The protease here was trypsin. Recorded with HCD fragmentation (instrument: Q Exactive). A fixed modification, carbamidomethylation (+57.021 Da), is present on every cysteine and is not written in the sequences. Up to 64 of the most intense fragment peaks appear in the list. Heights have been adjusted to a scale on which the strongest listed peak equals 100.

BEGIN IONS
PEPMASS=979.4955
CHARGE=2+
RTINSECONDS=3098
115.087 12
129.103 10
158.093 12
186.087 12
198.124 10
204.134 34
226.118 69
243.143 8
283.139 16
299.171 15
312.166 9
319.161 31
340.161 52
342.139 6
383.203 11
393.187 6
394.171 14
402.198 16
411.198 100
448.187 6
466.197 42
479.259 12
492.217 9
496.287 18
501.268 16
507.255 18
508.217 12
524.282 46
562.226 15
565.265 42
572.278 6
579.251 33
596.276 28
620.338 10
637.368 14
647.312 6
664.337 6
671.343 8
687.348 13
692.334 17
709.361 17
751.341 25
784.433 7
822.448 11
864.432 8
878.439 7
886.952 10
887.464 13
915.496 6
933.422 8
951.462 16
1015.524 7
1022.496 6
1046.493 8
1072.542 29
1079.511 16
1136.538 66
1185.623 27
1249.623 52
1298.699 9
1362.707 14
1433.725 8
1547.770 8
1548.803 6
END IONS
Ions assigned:
y2	204.134
y3	319.161
y4	466.197
y5	565.265
y6	751.341
y7	864.432
y8	951.462
y9	1022.496
y10	1079.511
y11	1136.538
y12	1249.623
y13	1362.707
y17^2	886.952
b2	186.087
b3	283.139
b4	411.198
b6	596.276
b7	709.361
b8	822.448
y1-18	129.103
y4-64	402.198
y4-18	448.187
y5-64	501.268
y6-64	687.348
y8-64	887.464
y10-64	1015.524
y11-64	1072.542
y12-64	1185.623
y17-17^2	878.439
b4-18	393.187
b4-17	394.171
b5-17	508.217
b6-17	579.251
b7-17	692.334
a2	158.093
a4	383.203
int. PQ-28	198.124
int. PQ	226.118
int. NAI	299.171
int. PQN	340.161
int. PQNAI	524.282
int. PQNAII	637.368
Possible identities:
1) NAPQNAIIGGASLWVM[+15.9949]N[+0.9840]GK (prob. 99%)
Elemental formula: C85H136N24O27S | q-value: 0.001 | Neutral mass: 1956.976 Da